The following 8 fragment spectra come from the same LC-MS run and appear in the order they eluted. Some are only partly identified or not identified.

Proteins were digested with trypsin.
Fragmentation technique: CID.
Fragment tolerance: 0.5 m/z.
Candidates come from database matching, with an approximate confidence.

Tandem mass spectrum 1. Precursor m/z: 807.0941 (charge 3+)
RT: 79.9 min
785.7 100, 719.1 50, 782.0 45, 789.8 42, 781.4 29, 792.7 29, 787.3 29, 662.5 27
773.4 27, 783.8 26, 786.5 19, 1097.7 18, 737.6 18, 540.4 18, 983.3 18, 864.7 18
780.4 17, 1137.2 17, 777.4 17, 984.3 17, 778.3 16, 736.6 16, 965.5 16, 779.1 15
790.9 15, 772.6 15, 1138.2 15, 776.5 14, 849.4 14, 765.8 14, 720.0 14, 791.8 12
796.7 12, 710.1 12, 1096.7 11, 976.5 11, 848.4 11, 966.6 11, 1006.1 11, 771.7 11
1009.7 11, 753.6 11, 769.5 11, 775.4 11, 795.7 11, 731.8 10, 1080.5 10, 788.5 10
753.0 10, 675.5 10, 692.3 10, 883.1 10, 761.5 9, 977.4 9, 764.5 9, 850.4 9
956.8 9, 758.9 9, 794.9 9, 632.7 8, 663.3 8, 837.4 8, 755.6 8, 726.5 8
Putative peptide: unidentified

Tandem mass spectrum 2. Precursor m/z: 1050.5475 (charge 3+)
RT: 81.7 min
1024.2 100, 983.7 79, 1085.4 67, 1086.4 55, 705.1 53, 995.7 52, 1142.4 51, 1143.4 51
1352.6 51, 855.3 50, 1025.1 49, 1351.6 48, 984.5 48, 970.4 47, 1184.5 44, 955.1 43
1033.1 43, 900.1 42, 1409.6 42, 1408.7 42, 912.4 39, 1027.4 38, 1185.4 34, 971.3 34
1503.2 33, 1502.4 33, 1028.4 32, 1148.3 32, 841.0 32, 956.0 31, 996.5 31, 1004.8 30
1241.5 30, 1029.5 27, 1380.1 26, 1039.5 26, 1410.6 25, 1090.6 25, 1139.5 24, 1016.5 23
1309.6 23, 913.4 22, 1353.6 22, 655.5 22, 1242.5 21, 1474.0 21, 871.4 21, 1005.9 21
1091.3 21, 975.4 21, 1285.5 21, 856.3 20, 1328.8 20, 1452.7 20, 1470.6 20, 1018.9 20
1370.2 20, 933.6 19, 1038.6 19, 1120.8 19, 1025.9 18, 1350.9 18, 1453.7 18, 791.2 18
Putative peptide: none found

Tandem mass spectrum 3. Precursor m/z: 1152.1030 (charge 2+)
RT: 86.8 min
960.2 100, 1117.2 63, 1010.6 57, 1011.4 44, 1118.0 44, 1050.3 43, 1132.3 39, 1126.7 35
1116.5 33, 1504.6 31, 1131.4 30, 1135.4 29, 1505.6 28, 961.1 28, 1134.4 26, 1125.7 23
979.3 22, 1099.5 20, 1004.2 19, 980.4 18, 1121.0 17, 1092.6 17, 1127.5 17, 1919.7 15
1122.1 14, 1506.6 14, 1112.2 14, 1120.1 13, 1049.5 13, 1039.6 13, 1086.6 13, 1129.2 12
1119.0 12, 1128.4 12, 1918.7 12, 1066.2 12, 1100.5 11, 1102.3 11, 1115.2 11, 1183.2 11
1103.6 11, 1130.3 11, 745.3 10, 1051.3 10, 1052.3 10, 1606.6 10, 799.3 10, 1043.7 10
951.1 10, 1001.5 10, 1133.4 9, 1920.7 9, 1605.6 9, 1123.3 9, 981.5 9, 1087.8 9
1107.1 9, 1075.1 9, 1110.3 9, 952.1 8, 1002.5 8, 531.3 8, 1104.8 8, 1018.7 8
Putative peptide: (cam)-LLTPTDTPEWLSFDVTGVVR (prob. 40%)
Ion assignments:
960.2 100 "y17 2+", 1117.2 63 "none", 1010.6 57 "y18 2+", 1011.4 44 "none", 1118.0 44 "none", 1050.3 43 "none", 1132.3 39 "none", 1126.7 35 "none"
1116.5 33 "none", 1504.6 31 "y13", 1131.4 30 "none", 1135.4 29 "none", 1505.6 28 "y13 13C", 961.1 28 "none", 1134.4 26 "none", 1125.7 23 "none"
979.3 22 "y9", 1099.5 20 "none", 1004.2 19 "none", 980.4 18 "none", 1121.0 17 "none", 1092.6 17 "y10", 1127.5 17 "none", 1919.7 15 "y17 13C"
1122.1 14 "none", 1506.6 14 "none", 1112.2 14 "none", 1120.1 13 "none", 1049.5 13 "none", 1039.6 13 "none", 1086.6 13 "none", 1129.2 12 "none"
1119.0 12 "none", 1128.4 12 "none", 1918.7 12 "y17", 1066.2 12 "none", 1100.5 11 "none", 1102.3 11 "none", 1115.2 11 "none", 1183.2 11 "none"
1103.6 11 "none", 1130.3 11 "none", 745.3 10 "y7", 1051.3 10 "none", 1052.3 10 "none", 1606.6 10 "y14 13C", 799.3 10 "b7", 1043.7 10 "none"
951.1 10 "none", 1001.5 10 "none", 1133.4 9 "none", 1920.7 9 "none", 1605.6 9 "y14", 1123.3 9 "none", 981.5 9 "none", 1087.8 9 "none"
1107.1 9 "none", 1075.1 9 "none", 1110.3 9 "none", 952.1 8 "none", 1002.5 8 "none", 531.3 8 "y5", 1104.8 8 "none", 1018.7 8 "none"

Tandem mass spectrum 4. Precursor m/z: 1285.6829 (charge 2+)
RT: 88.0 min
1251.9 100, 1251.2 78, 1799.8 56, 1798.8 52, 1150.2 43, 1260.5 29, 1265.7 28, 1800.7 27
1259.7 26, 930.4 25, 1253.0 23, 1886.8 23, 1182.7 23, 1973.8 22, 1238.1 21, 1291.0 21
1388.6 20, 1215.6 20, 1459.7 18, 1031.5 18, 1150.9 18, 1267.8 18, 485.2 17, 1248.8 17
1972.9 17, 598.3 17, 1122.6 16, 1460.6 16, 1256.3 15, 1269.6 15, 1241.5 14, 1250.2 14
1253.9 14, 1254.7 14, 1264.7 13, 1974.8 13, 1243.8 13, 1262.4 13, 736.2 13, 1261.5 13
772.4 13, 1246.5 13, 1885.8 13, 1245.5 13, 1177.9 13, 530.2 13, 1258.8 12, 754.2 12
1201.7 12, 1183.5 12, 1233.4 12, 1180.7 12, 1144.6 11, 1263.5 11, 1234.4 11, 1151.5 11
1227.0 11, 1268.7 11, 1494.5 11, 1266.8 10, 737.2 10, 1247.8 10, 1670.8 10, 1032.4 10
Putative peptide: (cam)-TIGGVISSPELAEDLTGTEILLER (prob. 70%)
Ion assignments:
1251.9 100 "none", 1251.2 78 "none", 1799.8 56 "none", 1798.8 52 "y16 or b18", 1150.2 43 "y22 2+", 1260.5 29 "none", 1265.7 28 "none", 1800.7 27 "none"
1259.7 26 "y11", 930.4 25 "y8", 1253.0 23 "none", 1886.8 23 "none", 1182.7 23 "b12", 1973.8 22 "y18 13C", 1238.1 21 "none", 1291.0 21 "none"
1388.6 20 "y12", 1215.6 20 "none", 1459.7 18 "y13", 1031.5 18 "y9", 1150.9 18 "none", 1267.8 18 "none", 485.2 17 "b5", 1248.8 17 "none"
1972.9 17 "y18", 598.3 17 "b6", 1122.6 16 "none", 1460.6 16 "y13 13C", 1256.3 15 "none", 1269.6 15 "none", 1241.5 14 "none", 1250.2 14 "none"
1253.9 14 "none", 1254.7 14 "none", 1264.7 13 "none", 1974.8 13 "none", 1243.8 13 "none", 1262.4 13 "none", 736.2 13 "none", 1261.5 13 "none"
772.4 13 "b8 or y6", 1246.5 13 "none", 1885.8 13 "y17", 1245.5 13 "none", 1177.9 13 "none", 530.2 13 "y4", 1258.8 12 "none", 754.2 12 "b8-H2O or y6-H2O"
1201.7 12 "none", 1183.5 12 "b12 13C", 1233.4 12 "none", 1180.7 12 "none", 1144.6 11 "y10", 1263.5 11 "none", 1234.4 11 "none", 1151.5 11 "none"
1227.0 11 "none", 1268.7 11 "none", 1494.5 11 "none", 1266.8 10 "none", 737.2 10 "none", 1247.8 10 "none", 1670.8 10 "none", 1032.4 10 "y9 13C"

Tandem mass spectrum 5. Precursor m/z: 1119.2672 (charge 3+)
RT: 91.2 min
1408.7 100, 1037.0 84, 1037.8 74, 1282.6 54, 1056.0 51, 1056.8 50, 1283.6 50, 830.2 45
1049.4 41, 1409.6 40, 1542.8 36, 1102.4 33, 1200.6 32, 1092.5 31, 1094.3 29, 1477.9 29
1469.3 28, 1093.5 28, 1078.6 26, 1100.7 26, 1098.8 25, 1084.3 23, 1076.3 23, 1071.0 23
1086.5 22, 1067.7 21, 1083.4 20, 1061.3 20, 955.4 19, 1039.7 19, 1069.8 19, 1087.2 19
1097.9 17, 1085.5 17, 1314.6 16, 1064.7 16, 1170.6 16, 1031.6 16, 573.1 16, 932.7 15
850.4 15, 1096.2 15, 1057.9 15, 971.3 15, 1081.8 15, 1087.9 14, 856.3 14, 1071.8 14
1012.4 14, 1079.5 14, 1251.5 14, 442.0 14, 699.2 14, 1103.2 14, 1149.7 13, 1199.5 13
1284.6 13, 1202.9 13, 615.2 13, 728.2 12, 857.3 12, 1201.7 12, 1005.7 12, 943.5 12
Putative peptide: LRVELLSASSLLPLDSN(deam)GSSDPFVQLTLEPR isolated at M+1 (prob. 90%)
Ion assignments:
1408.7 100 "none", 1037.0 84 "y19 2+", 1037.8 74 "none", 1282.6 54 "b12", 1056.0 51 "none", 1056.8 50 "none", 1283.6 50 "b12 13C", 830.2 45 "none"
1049.4 41 "none", 1409.6 40 "none", 1542.8 36 "none", 1102.4 33 "y9", 1200.6 32 "b23 2+", 1092.5 31 "none", 1094.3 29 "none", 1477.9 29 "b28 2+"
1469.3 28 "none", 1093.5 28 "none", 1078.6 26 "b21 2+", 1100.7 26 "none", 1098.8 25 "none", 1084.3 23 "none", 1076.3 23 "none", 1071.0 23 "none"
1086.5 22 "none", 1067.7 21 "none", 1083.4 20 "none", 1061.3 20 "none", 955.4 19 "y8", 1039.7 19 "none", 1069.8 19 "none", 1087.2 19 "none"
1097.9 17 "none", 1085.5 17 "none", 1314.6 16 "y11", 1064.7 16 "none", 1170.6 16 "none", 1031.6 16 "none", 573.1 16 "none", 932.7 15 "none"
850.4 15 "none", 1096.2 15 "none", 1057.9 15 "none", 971.3 15 "none", 1081.8 15 "none", 1087.9 14 "none", 856.3 14 "y7", 1071.8 14 "none"
1012.4 14 "none", 1079.5 14 "none", 1251.5 14 "none", 442.0 14 "none", 699.2 14 "none", 1103.2 14 "y9 13C", 1149.7 13 "none", 1199.5 13 "y10"
1284.6 13 "none", 1202.9 13 "none", 615.2 13 "y5", 728.2 12 "y6", 857.3 12 "none", 1201.7 12 "none", 1005.7 12 "none", 943.5 12 "none"

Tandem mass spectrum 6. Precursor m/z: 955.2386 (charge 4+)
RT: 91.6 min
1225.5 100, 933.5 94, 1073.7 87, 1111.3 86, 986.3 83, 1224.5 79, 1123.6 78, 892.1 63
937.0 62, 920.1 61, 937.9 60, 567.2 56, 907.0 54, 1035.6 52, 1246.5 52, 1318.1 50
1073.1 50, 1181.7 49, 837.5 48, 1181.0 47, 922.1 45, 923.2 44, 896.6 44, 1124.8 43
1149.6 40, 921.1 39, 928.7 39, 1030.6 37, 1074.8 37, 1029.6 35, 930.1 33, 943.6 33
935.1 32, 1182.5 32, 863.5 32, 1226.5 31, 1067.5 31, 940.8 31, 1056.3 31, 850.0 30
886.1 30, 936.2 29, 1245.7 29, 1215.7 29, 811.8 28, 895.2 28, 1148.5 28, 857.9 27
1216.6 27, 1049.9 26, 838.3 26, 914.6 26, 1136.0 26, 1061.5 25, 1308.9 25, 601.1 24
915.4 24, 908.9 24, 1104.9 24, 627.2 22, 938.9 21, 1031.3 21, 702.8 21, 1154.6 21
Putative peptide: SSIAELNNNIQSVSDTSSVTFQYLTLLKDM(cam)WKK (prob. 20%); or SSIAELNNNIQSVSDTSSVTFQYLTLLKD(cam)MWKK (prob. 20%); or SSIAELNNNIQSVSDTSSVTFQYLTLLK(cam)DMWKK (prob. 15%); or SSIAELNNNIQSVSDTSSVTFQYLTLLKDMWK(cam)K (prob. 15%)
Ion assignments, taking the likeliest candidate:
1225.5 100 "none", 933.5 94 "none", 1073.7 87 "none", 1111.3 86 "y28 3+", 986.3 83 "none", 1224.5 79 "y20 2+", 1123.6 78 "y18 2+", 892.1 63 "none"
937.0 62 "none", 920.1 61 "none", 937.9 60 "none", 567.2 56 "none", 907.0 54 "none", 1035.6 52 "none", 1246.5 52 "none", 1318.1 50 "y22 2+"
1073.1 50 "y17 2+", 1181.7 49 "none", 837.5 48 "b16 2+", 1181.0 47 "y19 2+", 922.1 45 "none", 923.2 44 "none", 896.6 44 "none", 1124.8 43 "none"
1149.6 40 "none", 921.1 39 "none", 928.7 39 "none", 1030.6 37 "none", 1074.8 37 "none", 1029.6 35 "y16 2+", 930.1 33 "none", 943.6 33 "b9"
935.1 32 "none", 1182.5 32 "none", 863.5 32 "none", 1226.5 31 "none", 1067.5 31 "none", 940.8 31 "none", 1056.3 31 "none", 850.0 30 "y21 3+"
886.1 30 "y13 2+", 936.2 29 "none", 1245.7 29 "none", 1215.7 29 "y31 3+ or y20-H2O 2+", 811.8 28 "none", 895.2 28 "none", 1148.5 28 "none", 857.9 27 "none"
1216.6 27 "none", 1049.9 26 "none", 838.3 26 "none", 914.6 26 "none", 1136.0 26 "none", 1061.5 25 "none", 1308.9 25 "y22-H2O 2+", 601.1 24 "b6"
915.4 24 "none", 908.9 24 "none", 1104.9 24 "none", 627.2 22 "none", 938.9 21 "none", 1031.3 21 "none", 702.8 21 "none", 1154.6 21 "none"

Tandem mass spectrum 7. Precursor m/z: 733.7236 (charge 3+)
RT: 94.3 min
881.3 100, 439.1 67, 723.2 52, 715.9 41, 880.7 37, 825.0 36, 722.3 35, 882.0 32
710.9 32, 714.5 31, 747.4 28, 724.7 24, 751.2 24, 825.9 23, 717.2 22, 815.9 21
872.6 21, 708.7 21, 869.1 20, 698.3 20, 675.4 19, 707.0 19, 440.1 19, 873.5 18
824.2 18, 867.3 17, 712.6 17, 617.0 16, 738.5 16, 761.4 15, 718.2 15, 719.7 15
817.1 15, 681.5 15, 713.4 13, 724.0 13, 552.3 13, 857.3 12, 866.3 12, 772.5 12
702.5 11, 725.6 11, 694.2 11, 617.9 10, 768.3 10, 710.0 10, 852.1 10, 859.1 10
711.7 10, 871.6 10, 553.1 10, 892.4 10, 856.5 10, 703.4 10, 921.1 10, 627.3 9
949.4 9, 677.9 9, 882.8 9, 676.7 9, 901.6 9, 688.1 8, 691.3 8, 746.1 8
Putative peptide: unidentified

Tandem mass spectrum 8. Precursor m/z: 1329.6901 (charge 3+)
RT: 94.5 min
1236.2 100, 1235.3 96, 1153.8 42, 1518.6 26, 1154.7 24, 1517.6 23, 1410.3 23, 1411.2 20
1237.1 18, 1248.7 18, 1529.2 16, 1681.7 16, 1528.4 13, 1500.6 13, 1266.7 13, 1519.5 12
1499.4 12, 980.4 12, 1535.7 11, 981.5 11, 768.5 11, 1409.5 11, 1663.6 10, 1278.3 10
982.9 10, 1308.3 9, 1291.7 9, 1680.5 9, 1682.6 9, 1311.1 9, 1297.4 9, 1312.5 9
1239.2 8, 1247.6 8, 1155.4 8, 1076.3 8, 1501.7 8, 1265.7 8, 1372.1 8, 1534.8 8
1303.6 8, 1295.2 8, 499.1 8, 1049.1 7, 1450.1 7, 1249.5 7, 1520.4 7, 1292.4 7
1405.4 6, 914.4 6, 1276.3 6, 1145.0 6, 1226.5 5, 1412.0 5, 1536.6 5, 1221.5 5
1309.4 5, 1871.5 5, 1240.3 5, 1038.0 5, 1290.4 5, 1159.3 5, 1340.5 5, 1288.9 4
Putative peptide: SWQTAASTVSASN(deam)LIYPIFVTDVPDDVQPIASLPGVAR (prob. 40%); or SWQTAASTVSASNLIYPIFVTDVPDDVQ(deam)PIASLPGVAR (prob. 10%)
Ion assignments, taking the likeliest candidate:
1236.2 100 "none", 1235.3 96 "y23 2+", 1153.8 42 "y22 2+", 1518.6 26 "b15", 1154.7 24 "none", 1517.6 23 "y15-NH3", 1410.3 23 "none", 1411.2 20 "none"
1237.1 18 "none", 1248.7 18 "none", 1529.2 16 "none", 1681.7 16 "b16", 1528.4 13 "y29 2+", 1500.6 13 "b15-H2O", 1266.7 13 "b24-H2O 2+", 1519.5 12 "b15 13C"
1499.4 12 "none", 980.4 12 "y10", 1535.7 11 "none", 981.5 11 "none", 768.5 11 "none", 1409.5 11 "none", 1663.6 10 "b16-H2O or y32-NH3 2+", 1278.3 10 "none"
982.9 10 "none", 1308.3 9 "none", 1291.7 9 "y24 2+", 1680.5 9 "none", 1682.6 9 "b16 13C", 1311.1 9 "none", 1297.4 9 "none", 1312.5 9 "none"
1239.2 8 "none", 1247.6 8 "none", 1155.4 8 "none", 1076.3 8 "none", 1501.7 8 "b15-H2O 13C", 1265.7 8 "none", 1372.1 8 "none", 1534.8 8 "y15"
1303.6 8 "none", 1295.2 8 "none", 499.1 8 "y5", 1049.1 7 "none", 1450.1 7 "none", 1249.5 7 "none", 1520.4 7 "none", 1292.4 7 "b13"
1405.4 6 "none", 914.4 6 "b9-H2O", 1276.3 6 "none", 1145.0 6 "none", 1226.5 5 "none", 1412.0 5 "none", 1536.6 5 "none", 1221.5 5 "none"
1309.4 5 "none", 1871.5 5 "b36 2+", 1240.3 5 "none", 1038.0 5 "none", 1290.4 5 "none", 1159.3 5 "none", 1340.5 5 "none", 1288.9 4 "none"